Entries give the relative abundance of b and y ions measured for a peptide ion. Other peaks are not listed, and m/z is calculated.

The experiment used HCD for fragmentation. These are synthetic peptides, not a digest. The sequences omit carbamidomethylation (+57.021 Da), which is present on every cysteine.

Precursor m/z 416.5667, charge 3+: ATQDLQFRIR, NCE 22
(173.092,150) b2
(296.190,20) y4++
(360.219,30) y5++
(416.761,150) y6++
(474.275,330) y7++
(538.304,999) y8++
(588.828,160) y9++

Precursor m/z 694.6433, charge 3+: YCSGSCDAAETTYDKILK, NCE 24
(147.113,71) y1
(324.101,321) b2
(836.398,178) y15++
(879.914,999) y16++
(959.930,143) y17++
(981.562,71) y8

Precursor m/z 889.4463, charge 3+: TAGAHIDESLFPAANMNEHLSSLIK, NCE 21
(147.113,172) y1
(260.197,75) y2
(301.151,32) b4
(373.281,32) y3
(399.248,21) y7++
(438.210,183) b5
(460.313,43) y4
(498.243,32) b10++
(520.790,54) y9++
(547.345,107) y5
(551.294,204) b6
(571.777,43) b11++
(586.311,86) y10++
(620.304,75) b12++
(643.332,118) y11++
(655.822,118) b13++
(660.429,64) y6
(666.321,64) b7
(678.851,118) y12++
(691.341,86) b14++
(748.362,107) b15++
(762.896,999) y14++
(795.363,97) b8
(797.488,97) y7
(813.883,140) b16++
(836.430,279) y15++
(882.395,97) b9
(892.972,54) y16++
(926.531,43) y8
(935.425,54) b18++
(936.488,97) y17++
(995.479,311) b10
(1001.009,86) y18++
(1003.955,75) b19++
(1040.573,140) y9
(1058.523,193) y19++
(1060.497,129) b20++
(1104.013,86) b21++
(1115.065,129) y20++
(1142.548,644) b11
(1147.529,32) b22++
(1171.614,43) y10
(1183.594,75) y21++
(1204.071,107) b23++
(1260.613,140) b24++
(1285.657,140) y11
(1310.638,54) b13
(1356.694,54) y12
(1381.675,32) b14
(1427.731,32) y13
(1524.784,150) y14

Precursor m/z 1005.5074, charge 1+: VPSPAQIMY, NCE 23
(197.128,30) b2
(284.160,10) b3
(381.213,10) b4
(452.250,90) b5
(554.264,40) y4
(580.309,400) b6
(693.393,999) b7
(722.354,609) y6
(809.386,160) y7
(824.433,719) b8
(906.439,190) y8